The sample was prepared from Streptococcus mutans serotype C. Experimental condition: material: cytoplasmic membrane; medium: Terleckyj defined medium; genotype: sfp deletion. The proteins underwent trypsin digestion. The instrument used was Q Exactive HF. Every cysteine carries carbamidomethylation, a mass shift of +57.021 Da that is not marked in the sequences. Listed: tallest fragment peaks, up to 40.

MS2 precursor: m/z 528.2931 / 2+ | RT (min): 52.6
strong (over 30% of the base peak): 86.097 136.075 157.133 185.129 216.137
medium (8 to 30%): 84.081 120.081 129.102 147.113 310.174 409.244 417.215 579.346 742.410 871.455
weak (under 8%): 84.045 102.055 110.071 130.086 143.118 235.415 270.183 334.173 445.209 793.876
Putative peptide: ALEYGIVYK
How sure: high
Also possible: none
Modifications: none
Molecular formula: C51H78N10O14
Intensity explained: 83%
Bonds covered: 6 of 8
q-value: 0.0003
Source protein: Trans-2-decenoyl-[acyl-carrier-protein] isomerase (fabM, Q8DSN0)
Species: Streptococcus mutans
Neutral mass: 1054.572 Da
Order taken from the database: A1-L2, G5-I6
Fragment assignments: E-H2O immonium = 84.045, K-NH3 immonium = 84.081, L/I immonium = 86.097, E immonium = 102.055, y(1)-H2O+ = 129.102, y(1)-NH3+ = 130.086, Y immonium = 136.075, y(1)+ = 147.113, a(2)+ = 157.133, b(2)+ = 185.129, int. GIV = 270.183, y(2)+ = 310.174, int. YGI = 334.173, y(3)+ = 409.244, y(5)+ = 579.346, y(6)+ = 742.410, y(7)+ = 871.455